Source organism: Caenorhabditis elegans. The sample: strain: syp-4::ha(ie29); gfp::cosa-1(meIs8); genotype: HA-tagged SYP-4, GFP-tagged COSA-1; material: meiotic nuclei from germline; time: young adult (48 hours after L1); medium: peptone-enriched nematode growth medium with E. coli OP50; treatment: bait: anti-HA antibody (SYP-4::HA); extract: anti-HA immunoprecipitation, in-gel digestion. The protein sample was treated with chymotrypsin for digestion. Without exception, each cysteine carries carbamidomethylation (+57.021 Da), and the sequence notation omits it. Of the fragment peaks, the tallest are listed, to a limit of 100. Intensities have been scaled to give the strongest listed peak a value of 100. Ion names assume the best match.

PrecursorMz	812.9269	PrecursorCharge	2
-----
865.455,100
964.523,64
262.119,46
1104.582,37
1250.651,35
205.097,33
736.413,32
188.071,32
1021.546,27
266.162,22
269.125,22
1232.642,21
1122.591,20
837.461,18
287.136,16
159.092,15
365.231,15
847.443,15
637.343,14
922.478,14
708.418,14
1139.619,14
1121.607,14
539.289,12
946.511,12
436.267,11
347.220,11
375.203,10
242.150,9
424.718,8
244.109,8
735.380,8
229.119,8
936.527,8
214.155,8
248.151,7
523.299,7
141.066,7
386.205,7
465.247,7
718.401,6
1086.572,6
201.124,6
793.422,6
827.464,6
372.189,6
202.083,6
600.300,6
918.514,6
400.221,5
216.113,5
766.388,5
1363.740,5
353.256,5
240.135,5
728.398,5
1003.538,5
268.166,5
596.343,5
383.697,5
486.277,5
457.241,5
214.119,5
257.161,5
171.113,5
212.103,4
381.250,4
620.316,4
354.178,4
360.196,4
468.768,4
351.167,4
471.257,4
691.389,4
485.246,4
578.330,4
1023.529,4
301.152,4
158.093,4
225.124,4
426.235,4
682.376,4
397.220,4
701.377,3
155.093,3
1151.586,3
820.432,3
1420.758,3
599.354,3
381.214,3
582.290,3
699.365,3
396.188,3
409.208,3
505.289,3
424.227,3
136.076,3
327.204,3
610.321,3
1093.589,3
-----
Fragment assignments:
y(1)	205.10
y(2)	262.12
y(3)	375.20
b(2)	266.16
b(3)	365.23
b(4)	436.27
b(5)	523.30
b(6)	637.34
b(7)	736.41
b(8)	865.46
b(9)	964.52
b(10)	1021.55
b(11)	1122.59
b(12)	1250.65
b(13)	1363.74
b(13)++	682.38
b(14)	1420.76
y(2)-H2O	244.11
b(2)-H2O	248.15
b(3)-H2O	347.22
b(5)-H2O	505.29
b(6)-NH3	620.32
b(7)-H2O	718.40
b(7)-NH3++	360.20
b(8)-H2O	847.44
b(8)-H2O++	424.23
b(8)-NH3++	424.72
b(9)-H2O	946.51
b(10)-H2O	1003.54
b(11)-H2O	1104.58
b(12)-H2O	1232.64
a(7)	708.42
a(8)	837.46
a(9)	936.53
internal-VA	171.11
internal-VE-CO	201.12
internal-SN	202.08
internal-NV	214.12
internal-QL-CO	214.16
internal-VE	229.12
internal-QL	242.15
internal-GTQ-H2O	269.13
internal-GTQ	287.14
internal-SNV	301.15
internal-VASN	372.19
internal-VGTQ	386.21
internal-GTQL	400.22
immonium W	159.09
ID: HKVASNVEVGTQLGW (confident, 99%)
Mods: none | Calculated monoisotopic mass: 1623.8369 Da | Matched intensity: 72% | Bonds covered: 13 of 14 | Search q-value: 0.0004 | Order not shown by the fragments: H1-K2